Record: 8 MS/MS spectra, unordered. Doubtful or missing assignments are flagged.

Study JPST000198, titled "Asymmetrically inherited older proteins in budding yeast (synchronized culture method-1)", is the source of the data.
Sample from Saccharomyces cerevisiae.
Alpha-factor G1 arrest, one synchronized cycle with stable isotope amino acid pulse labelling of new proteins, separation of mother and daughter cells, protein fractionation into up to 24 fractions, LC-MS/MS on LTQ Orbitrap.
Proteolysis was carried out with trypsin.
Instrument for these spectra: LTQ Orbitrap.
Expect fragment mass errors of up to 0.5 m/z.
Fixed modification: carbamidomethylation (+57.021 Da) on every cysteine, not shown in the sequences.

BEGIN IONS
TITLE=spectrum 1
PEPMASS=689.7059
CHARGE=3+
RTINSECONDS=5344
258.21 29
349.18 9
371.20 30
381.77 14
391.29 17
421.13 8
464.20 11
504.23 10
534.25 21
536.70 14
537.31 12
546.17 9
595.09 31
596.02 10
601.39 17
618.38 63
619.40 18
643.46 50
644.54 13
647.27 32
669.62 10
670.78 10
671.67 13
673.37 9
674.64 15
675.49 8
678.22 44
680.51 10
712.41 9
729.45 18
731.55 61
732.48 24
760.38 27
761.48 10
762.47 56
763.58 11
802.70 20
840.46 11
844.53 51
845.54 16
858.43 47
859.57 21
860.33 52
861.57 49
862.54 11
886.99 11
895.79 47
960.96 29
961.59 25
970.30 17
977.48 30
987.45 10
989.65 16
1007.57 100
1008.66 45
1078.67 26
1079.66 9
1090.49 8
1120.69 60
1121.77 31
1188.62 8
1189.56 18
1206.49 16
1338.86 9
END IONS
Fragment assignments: none
Best candidate: no reliable match

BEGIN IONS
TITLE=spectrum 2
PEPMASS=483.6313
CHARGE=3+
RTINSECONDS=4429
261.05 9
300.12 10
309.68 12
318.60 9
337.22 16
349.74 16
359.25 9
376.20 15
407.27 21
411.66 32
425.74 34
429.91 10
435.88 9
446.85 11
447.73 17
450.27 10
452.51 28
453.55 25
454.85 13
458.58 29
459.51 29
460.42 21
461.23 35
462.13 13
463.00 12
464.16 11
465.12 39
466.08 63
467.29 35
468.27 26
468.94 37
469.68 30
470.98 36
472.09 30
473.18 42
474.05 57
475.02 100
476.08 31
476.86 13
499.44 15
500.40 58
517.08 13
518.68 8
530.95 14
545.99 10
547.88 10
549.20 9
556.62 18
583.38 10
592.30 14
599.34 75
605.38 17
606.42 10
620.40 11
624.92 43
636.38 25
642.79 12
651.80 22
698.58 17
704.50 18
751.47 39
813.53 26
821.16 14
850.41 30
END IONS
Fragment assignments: 337.22 y3+ | 500.40 y4+ | 599.34 y5+ | 349.74 y6++ | 813.53 y7+ | 407.27 y7++ | 636.38 b6+ | 751.47 b7+ | 376.20 b7++ | 850.41 b8+ | 425.74 b8++ | 592.30 b11++
Best candidate: K[+6.0201]TVTSLDVVYALK[+6.0201] (confident, 99%)
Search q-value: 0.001; Source protein: Histone H4 (HHF1, P02309); Location: 80-92; Order not fixed by the main ion series: K1-L6, L12-K13

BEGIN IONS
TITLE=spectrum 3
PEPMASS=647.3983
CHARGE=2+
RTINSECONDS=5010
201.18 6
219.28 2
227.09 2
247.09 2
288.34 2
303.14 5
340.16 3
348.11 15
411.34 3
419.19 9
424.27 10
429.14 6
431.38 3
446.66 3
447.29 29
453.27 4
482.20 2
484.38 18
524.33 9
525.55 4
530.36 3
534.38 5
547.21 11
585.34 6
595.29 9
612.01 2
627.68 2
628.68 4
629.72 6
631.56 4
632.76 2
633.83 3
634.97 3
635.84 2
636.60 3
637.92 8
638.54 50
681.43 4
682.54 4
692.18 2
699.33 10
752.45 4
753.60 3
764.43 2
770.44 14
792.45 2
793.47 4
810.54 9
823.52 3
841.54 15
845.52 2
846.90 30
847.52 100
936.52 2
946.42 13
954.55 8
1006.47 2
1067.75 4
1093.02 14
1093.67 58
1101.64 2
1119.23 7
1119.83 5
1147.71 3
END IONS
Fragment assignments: none
Best candidate: unidentified

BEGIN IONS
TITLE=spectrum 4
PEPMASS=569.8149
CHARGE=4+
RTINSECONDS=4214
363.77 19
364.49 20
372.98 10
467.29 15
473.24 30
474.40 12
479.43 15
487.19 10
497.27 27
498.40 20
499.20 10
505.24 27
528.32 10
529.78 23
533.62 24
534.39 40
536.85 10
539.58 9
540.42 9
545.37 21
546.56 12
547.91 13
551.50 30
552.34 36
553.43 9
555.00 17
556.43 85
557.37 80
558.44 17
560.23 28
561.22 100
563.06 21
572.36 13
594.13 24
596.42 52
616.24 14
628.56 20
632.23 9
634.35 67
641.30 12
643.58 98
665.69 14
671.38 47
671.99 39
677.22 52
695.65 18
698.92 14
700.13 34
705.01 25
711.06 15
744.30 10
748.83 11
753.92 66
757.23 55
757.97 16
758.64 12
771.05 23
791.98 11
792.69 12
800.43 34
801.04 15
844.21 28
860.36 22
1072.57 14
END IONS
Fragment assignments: 628.56 y6+ | 757.23 y7+ | 801.04 y14++ | 534.39 y14+++ | 860.36 b15++ | 540.42 y5-NH3+ | 572.36 y10++ or y15+++
Best candidate: NFEATLESKLKEEEAALLIK (leaning, 80%) / another sequence or form (doubtful, 20%)

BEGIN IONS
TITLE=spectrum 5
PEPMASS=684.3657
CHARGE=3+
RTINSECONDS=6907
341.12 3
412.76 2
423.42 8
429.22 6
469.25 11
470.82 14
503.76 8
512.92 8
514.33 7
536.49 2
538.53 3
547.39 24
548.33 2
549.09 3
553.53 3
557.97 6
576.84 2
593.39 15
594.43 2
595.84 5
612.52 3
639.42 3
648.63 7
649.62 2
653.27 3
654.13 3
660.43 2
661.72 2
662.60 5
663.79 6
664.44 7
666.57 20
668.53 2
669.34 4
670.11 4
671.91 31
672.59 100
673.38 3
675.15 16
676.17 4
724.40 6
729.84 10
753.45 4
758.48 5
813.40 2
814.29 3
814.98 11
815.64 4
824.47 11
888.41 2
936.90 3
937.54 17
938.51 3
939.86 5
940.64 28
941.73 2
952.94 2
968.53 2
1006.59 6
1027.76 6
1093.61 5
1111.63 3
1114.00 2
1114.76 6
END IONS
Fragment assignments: 429.22 y3+ | 940.64 y8+ | 470.82 y8++ | 1027.76 y9+ | 514.33 y9++ | 1114.76 y10+ | 557.97 y10++ | 753.45 b7+ | 824.47 b8+ | 937.54 b9+ | 469.25 b9++ | 1111.63 b11+ | 547.39 b11-H2O++ | 938.51 b9+ 13C | 941.73 y8+ 13C
Best candidate: VPANEIEAISSPLMGIFEK[+6.0201] (fairly confident, 90%)
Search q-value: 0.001; Source protein: Rab GDP-dissociation inhibitor (GDI1, P39958); Location: 127-145; Order not fixed by the main ion series: V1-E7, P12-I16, F17-K19

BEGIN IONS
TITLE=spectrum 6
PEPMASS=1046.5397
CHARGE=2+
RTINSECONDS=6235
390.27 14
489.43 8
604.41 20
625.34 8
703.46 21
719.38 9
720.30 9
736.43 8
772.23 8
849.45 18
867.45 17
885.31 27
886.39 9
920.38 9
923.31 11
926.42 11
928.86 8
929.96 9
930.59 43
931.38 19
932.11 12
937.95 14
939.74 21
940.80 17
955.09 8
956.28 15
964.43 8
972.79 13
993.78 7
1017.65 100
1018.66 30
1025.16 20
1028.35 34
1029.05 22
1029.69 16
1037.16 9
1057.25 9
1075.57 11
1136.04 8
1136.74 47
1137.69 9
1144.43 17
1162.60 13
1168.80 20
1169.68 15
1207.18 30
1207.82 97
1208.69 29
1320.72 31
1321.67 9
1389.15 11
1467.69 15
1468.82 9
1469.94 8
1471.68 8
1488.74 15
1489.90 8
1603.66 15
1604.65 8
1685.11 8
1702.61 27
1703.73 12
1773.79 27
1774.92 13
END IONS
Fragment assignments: 1136.74 y11+ | 1207.82 y12+ | 604.41 y12++ | 1320.72 y13+ | 1467.69 y14+ | 625.34 b6+ | 772.23 b7+ | 885.31 b8+ | 956.28 b9+ | 867.45 b8-H2O+ | 886.39 b8+ 13C | 1137.69 y11+ 13C | 1208.69 y12+ 13C | 1321.67 y13+ 13C | 1468.82 y14+ 13C
Best candidate: MSSFGDFIALSNIVDVATAK[+6.0201] (tentative, 50%) / another sequence or form (tentative, 50%)

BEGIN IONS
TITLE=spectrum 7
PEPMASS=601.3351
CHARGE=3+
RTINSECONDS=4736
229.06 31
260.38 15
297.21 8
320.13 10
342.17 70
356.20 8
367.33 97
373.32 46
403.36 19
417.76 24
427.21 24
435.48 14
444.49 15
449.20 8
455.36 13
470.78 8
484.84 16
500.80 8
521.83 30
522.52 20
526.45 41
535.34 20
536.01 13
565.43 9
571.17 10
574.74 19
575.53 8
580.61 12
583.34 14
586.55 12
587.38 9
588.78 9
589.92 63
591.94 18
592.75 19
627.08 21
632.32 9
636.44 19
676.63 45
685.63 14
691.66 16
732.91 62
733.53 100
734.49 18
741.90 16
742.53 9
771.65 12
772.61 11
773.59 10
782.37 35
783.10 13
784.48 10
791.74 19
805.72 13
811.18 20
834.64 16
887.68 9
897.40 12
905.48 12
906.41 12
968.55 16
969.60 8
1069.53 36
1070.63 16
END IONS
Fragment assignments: 522.52 y4+ | 636.44 y5+ | 733.53 y6+ | 367.33 y6++ | 834.64 y7+ | 905.48 y8+ | 685.63 y12++ | 741.90 y13++ | 791.74 y14++ | 320.13 b3+ | 784.48 b7+ | 897.40 b8+ | 449.20 b8++ | 968.55 b9+ | 484.84 b9++ | 1069.53 b10+ | 535.34 b10++ | 676.63 y12-H2O++ | 526.45 b10-H2O++ | 734.49 y6+ 13C | 969.60 b9+ 13C | 1070.63 b10+ 13C
Best candidate: YGVIVHDIATPNLIDR[+6.0201] (confident, 99%)
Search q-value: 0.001; Source protein: Mannose-1-phosphate guanyltransferase (PSA1, P41940); Location: 144-159; Order not fixed by the main ion series: Y1-G2, V5-D7, L13-R16

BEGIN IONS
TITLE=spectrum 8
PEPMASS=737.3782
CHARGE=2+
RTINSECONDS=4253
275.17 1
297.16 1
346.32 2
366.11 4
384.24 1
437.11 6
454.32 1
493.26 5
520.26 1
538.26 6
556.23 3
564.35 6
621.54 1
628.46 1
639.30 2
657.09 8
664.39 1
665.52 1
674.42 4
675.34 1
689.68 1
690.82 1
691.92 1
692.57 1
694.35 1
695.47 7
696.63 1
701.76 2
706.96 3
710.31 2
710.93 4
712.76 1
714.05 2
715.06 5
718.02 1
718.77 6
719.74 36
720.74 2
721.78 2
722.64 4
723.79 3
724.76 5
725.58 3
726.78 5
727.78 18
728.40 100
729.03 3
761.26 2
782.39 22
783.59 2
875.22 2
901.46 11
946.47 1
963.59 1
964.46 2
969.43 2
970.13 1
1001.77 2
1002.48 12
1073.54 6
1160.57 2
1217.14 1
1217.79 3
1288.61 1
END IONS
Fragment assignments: 901.46 y9+ | 1002.48 y10+ | 1073.54 y11+ | 1217.79 y13+ | 556.23 b7-NH3+ | 728.40 p-H2O++
Best candidate: QGAGSATLSMAFAGAK[+6.0201] (fairly confident, 85%) / another sequence or form (doubtful, 15%)
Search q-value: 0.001; Source protein: Malate dehydrogenase, peroxisomal (MDH3, P32419); Location: 228-243; Order not fixed by the main ion series: Q1-A3, G4-S5, L8-K16